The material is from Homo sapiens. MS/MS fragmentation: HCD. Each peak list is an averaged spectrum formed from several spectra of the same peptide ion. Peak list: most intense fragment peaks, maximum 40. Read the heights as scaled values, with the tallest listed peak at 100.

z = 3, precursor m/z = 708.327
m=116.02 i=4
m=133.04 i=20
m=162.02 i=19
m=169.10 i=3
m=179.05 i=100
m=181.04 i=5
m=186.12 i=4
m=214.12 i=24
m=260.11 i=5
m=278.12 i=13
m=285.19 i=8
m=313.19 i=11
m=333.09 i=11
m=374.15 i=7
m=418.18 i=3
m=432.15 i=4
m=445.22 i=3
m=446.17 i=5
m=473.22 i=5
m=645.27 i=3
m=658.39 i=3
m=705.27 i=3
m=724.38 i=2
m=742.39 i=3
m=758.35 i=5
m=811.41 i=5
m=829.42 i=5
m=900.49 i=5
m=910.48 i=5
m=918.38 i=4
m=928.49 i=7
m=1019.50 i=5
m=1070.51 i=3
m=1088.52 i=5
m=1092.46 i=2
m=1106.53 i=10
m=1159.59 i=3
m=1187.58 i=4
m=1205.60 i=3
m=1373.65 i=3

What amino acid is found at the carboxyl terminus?
Cysteine, symbol C.

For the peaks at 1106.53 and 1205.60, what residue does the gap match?
The residue mass of valine (V) is 99.07, which matches the gap of 99.07.

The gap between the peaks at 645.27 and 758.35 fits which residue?
The spacing of 113.08 matches leucine or isoleucine (L/I), whose residue mass is 113.08.

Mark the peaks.
133.04: imm. C(cam)
179.05: y1
186.12: a3
214.12: b3
260.11: y2-18
278.12: y2
285.19: a4
313.19: b4
333.09: internal C(+57.02)GD
432.15: internal VC(+57.02)GD
445.22: a5
446.17: internal C(+57.02)GDL
473.22: b5
645.27: b7
758.35: b8
918.38: b9
1019.50: y10
1088.52: y11-18
1106.53: y11
1187.58: y12-18
1205.60: y12

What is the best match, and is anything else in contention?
{"GGVVC(+57.02)GDLC(+57.02)VSGSRPVTGSVC(+57.02)": 0.99}

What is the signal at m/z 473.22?
The peak at m/z 473.22 comes from b5, that is, the first 5 residues (GGVVC), charge 1+.

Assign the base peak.
The ion at m/z 179.05 is y1, corresponding to the last residue (C), charge 1+.

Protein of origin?
Keratin, type II cuticular Hb3 (KRT83, P78385), residues 438 to 458; the same sequence is also encoded elsewhere (other genes: 1).